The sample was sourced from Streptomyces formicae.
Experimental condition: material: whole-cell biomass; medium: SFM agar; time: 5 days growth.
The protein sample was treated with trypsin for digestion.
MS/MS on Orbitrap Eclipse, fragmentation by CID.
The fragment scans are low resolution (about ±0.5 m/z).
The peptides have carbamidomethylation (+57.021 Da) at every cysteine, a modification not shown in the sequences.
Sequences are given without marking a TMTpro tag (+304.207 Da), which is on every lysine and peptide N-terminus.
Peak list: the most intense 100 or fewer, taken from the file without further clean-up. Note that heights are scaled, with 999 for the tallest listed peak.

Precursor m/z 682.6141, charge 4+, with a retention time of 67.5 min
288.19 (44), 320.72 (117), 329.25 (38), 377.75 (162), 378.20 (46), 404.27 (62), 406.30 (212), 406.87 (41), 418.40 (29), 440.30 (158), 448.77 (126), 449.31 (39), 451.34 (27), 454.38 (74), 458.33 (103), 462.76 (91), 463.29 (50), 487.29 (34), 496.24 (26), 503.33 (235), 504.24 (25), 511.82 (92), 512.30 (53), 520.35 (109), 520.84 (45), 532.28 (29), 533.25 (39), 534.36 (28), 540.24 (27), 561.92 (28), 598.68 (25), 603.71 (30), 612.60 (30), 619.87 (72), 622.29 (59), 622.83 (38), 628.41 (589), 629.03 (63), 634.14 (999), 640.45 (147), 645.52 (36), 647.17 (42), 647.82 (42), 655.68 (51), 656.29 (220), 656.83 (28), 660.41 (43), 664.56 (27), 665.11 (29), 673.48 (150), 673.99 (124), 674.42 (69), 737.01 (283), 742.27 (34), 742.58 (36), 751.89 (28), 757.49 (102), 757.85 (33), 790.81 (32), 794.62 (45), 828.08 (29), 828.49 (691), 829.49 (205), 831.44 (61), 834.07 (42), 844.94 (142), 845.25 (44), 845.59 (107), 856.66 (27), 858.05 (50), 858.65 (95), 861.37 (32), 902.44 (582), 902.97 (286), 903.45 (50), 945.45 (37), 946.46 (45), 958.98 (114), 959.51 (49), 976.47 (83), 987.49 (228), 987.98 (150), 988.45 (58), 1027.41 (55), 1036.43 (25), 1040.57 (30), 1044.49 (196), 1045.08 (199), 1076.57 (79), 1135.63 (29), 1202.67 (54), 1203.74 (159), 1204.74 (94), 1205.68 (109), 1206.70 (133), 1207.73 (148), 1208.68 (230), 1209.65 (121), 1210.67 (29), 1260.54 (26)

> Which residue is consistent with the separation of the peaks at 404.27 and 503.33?
Difference 99.06, in line with valine (V) (residue mass 99.07).

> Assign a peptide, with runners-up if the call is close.
VVHNGIDTDLYRPDPGTDVLAR (99%)

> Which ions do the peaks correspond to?
458.33 y4
828.49 y8
1040.57 y10 +PD
737.01 y13++ +LYR
902.44 y16++ +DTD
958.98 y17++ +I
987.49 y18++ +G
1044.49 y19++ +N
404.27 b1 +V
503.33 b2 +V
640.45 b3 +H
320.72 b3++
377.75 b4++ +N
406.30 b5++ +G
462.76 b6++ +I
520.35 b7++ +D
628.41 b9++ +TD
634.14 b14+++
1135.63 b18++
440.30 y4-H2O
656.29 y6-H2O
757.49 b11-H2O++ or b18+++
844.94 y15++ or b12++
504.24 b2 13C
829.49 y8 13C

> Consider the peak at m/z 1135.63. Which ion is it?
m/z 1135.63 corresponds to b18++, i.e. the first 18 residues (VVHNGIDTDLYRPDPGTD), charge 2+.

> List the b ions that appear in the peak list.
b1, b2, b3, b4, b5, b6, b7, b9, b14 and b18.

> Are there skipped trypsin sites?
The peptide contains none.